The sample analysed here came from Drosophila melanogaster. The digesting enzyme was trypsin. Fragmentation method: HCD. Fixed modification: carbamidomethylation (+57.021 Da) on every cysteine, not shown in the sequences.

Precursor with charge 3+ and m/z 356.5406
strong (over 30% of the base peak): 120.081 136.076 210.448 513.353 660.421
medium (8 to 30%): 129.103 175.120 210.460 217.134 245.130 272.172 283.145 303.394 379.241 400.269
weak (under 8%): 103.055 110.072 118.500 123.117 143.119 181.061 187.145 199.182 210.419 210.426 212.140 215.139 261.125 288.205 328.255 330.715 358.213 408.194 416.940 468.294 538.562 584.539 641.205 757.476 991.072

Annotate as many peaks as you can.
- 175.12: y(1)
- 272.17: y(2)
- 400.27: y(3)
- 513.35: y(4)
- 660.42: y(5)
- 330.72: y(5)++
- 757.48: y(6)
- 379.24: y(6)++
- 408.19: b(3)
- 283.15: a(2)
- 217.13: internal PF-CO
- 245.13: internal PF
- 261.13: internal YP
- 358.21: internal PFL
- 120.08: imm F
- 136.08: imm Y

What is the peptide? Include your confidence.
FYPFLKPR [99%]

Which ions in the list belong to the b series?
b3.